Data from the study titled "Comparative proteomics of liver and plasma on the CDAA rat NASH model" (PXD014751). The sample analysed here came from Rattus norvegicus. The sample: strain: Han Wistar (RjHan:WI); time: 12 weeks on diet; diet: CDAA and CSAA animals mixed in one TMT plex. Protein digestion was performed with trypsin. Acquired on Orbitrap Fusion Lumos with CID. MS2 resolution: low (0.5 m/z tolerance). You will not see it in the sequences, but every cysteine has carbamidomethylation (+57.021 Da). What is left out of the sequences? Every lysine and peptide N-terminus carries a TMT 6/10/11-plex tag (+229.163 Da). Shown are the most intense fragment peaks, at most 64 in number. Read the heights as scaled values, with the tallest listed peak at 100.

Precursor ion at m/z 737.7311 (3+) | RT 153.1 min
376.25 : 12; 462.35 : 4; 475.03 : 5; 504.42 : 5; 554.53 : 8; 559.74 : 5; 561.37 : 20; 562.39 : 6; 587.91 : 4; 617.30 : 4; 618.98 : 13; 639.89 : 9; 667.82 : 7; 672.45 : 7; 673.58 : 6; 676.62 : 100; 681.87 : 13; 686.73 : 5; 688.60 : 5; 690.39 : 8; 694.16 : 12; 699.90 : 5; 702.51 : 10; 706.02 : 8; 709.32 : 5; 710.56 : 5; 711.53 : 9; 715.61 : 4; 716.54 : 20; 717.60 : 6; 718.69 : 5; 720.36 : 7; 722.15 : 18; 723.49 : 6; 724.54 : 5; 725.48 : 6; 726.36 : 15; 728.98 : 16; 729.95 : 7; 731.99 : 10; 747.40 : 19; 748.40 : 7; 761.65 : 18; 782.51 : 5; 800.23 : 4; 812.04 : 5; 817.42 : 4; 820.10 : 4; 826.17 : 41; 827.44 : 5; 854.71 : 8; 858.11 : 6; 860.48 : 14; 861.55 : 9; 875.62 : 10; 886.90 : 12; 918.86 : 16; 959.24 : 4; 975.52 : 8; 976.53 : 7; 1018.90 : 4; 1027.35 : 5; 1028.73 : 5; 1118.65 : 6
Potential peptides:
#1 RYTLNVMEDLGEGQK 99%
Molecular formula: C90[13C]8H161N23[15N]2O30S | Theoretical neutral mass: 2210.1771 Da | Bonds covered: 8 of 14 | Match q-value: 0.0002 | Protein's organism: Rattus norvegicus | Neutral mass: 2210.171 Da | Residues the ladder does not order: R1-M7
Ion assignments: 376.25 = y1 | 504.42 = y2 | 561.37 = y3 | 690.39 = y4 | 747.40 = y5 | 860.48 = y6 | 975.52 = y7 | 554.53 = b7++ | 618.98 = b8++ | 676.62 = b9++ | 761.65 = b11++ | 826.17 = b12++ | 854.71 = b13++ | 918.86 = b14++ | 672.45 = y4-H2O | 731.99 = precursor-H2O+++ | 562.39 = y3 M+1 | 748.40 = y5 M+1 | 861.55 = y6 M+1